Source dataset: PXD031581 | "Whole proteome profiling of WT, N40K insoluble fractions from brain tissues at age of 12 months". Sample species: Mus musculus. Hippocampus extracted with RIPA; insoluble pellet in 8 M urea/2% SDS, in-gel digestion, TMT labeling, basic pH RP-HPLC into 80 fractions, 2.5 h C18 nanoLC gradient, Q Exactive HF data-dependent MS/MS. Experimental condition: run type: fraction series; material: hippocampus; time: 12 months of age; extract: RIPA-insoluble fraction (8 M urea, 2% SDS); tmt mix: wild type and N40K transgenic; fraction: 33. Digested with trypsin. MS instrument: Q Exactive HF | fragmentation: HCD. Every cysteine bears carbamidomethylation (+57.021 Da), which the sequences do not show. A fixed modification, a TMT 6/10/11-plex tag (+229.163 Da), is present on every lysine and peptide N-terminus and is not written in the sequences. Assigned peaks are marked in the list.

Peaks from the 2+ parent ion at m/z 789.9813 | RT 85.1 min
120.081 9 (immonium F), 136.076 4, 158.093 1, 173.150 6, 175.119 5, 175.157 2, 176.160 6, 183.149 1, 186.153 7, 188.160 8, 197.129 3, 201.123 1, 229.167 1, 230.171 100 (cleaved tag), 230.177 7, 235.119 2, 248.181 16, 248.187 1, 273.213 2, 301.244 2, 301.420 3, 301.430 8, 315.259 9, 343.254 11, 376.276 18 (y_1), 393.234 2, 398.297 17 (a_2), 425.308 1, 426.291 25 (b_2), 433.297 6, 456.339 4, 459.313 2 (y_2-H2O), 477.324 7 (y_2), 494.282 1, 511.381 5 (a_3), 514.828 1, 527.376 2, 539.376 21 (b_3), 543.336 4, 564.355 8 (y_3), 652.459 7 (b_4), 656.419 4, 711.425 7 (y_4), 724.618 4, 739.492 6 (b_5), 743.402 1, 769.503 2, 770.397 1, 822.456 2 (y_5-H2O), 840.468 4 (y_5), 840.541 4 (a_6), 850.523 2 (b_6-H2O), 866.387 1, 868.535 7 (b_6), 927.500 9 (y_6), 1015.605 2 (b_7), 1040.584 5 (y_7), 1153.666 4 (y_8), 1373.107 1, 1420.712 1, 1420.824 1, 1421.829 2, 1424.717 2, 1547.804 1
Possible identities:
1. PVLLSEFSTK: near certain, 99%
Calculated monoisotopic mass: 1577.9434 Da
Error: +2.9 ppm
Protein match: Protein phosphatase 1 regulatory inhibitor subunit 16B (Ppp1r16b, Q8VHQ3)
Residues the ladder does not order: P1-V2